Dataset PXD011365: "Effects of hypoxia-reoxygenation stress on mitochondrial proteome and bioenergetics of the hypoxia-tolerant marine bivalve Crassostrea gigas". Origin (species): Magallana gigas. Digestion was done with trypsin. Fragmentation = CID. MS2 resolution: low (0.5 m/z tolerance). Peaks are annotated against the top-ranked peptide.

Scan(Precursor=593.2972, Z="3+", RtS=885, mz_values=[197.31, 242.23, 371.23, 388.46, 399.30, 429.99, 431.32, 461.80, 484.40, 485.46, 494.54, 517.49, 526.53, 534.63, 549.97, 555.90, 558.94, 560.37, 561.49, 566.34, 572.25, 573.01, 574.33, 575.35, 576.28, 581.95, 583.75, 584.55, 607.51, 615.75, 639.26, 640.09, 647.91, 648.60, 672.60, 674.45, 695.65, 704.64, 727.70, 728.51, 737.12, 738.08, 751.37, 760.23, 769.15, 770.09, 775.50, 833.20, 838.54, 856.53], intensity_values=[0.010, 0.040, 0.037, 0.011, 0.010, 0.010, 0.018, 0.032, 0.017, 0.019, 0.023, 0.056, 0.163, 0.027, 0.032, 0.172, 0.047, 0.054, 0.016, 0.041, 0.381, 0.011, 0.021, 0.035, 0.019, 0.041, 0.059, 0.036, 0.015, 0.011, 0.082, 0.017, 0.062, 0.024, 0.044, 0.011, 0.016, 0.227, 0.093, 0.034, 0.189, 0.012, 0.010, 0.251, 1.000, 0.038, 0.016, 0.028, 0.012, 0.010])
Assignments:
560.37,y4
461.80,y7^2+
526.53,y8^2+
583.75,y9^2+
647.91,y10^2+
704.64,y11^2+
769.15,y12^2+
833.20,y13^2+
555.90,y13^3+
242.23,b2
371.23,b3
727.70,b6
639.26,y10-H2O^2+ or y10-NH3^2+
760.23,y12-H2O^2+ or y12-NH3^2+
561.49,y4 isotope
728.51,b6 isotope
Assignment: LKEIQDEM(ox)SKEQQR
Chance of being right: 99%
Alternative assignments: none
PTMs: oxidation on M8; Mass error: +1.2 ppm; Share of listed intensity explained: 65%; Protein's organism: Magallana gigas; Neutral mass: 1776.870 Da